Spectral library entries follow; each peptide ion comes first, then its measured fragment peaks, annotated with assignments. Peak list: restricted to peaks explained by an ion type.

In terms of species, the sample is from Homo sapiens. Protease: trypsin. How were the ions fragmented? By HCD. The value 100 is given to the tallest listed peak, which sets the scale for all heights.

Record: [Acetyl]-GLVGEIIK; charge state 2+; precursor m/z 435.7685
129.103 = 6 y(1)-H2O
130.087 = 6 y(1)-NH3
147.113 = 12 y(1)
157.097 = 3 int VG
185.129 = 5 a(2)
185.165 = 11 int LV-CO
187.072 = 5 int GE
199.180 = 2 int II-CO
213.124 = 34 b(2)
213.160 = 3 int LV
227.176 = 1 int II
242.186 = 3 y(2)-H2O
243.134 = 2 int EI
260.197 = 20 y(2)
284.197 = 6 a(3)
286.140 = 11 int VGE
300.156 = 30 int GEI
312.192 = 8 b(3)
329.711 = 3 y(6) 2+
369.213 = 2 b(4)
373.281 = 9 y(3)
399.223 = 10 int LVGE
413.240 = 6 int GEII
484.315 = 4 y(4)-H2O
498.256 = 2 b(5)
502.324 = 5 y(4)
559.346 = 100 y(5)
658.414 = 59 y(6)
771.495 = 2 y(7)
Conf.: near certain, 99%

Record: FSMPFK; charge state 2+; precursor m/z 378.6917
120.081 = 100 imm(F)
129.103 = 6 y(1)-H2O
130.087 = 4 y(1)-NH3
147.113 = 10 y(1)
191.086 = 1 int SM-CO
201.106 = 2 int MP-CO
207.113 = 20 a(2)
217.100 = 2 b(2)-H2O
217.134 = 13 int PF-CO
219.080 = 2 int SM
229.101 = 1 int MP
235.108 = 9 b(2)
245.129 = 12 int PF
276.169 = 2 y(2)-H2O
294.182 = 11 y(2)
316.133 = 2 int SMP
348.137 = 2 b(3)-H2O
373.225 = 3 y(3)-H2O
376.171 = 4 int MPF
391.234 = 61 y(3)
504.263 = 3 y(4)-H2O
522.276 = 20 y(4)
591.298 = 2 y(5)-H2O
609.307 = 35 y(5)
Conf.: near certain, 99%

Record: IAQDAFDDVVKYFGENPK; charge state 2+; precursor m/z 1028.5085
120.080 = 55 imm(F)
129.102 = 73 y(1)-H2O
130.086 = 25 y(1)-NH3
136.075 = 51 imm(Y)
147.113 = 38 y(1)
157.134 = 24 a(2)
185.129 = 41 b(2)
226.156 = 26 y(2)-H2O
244.094 = 36 int QD
244.165 = 99 y(2)
313.188 = 25 b(3)
315.129 = 58 int AQD
358.209 = 36 y(3)
386.168 = 44 int AQDA
428.215 = 34 b(4)
544.275 = 39 y(5)
691.341 = 62 y(6)
854.401 = 89 y(7)
982.499 = 94 y(8)
1081.561 = 51 y(9)
1295.672 = 46 y(11)
1410.691 = 100 y(12)
1557.762 = 68 y(13)
1628.797 = 39 y(14)
Conf.: near certain, 99%

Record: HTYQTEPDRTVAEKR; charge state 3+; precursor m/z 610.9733
110.071 = 97 imm(H)
136.076 = 13 imm(Y)
175.119 = 52 y(1)
211.119 = 16 a(2)
239.114 = 45 b(2)
303.214 = 50 y(2)
430.259 = 26 y(7) 2+
536.299 = 36 y(9) 2+
604.973 = 100 precursor-H2O 3+
651.345 = 21 y(11) 2+
715.372 = 21 y(12) 2+
796.905 = 82 y(13) 2+
847.430 = 98 y(14) 2+
Conf.: near certain, 99%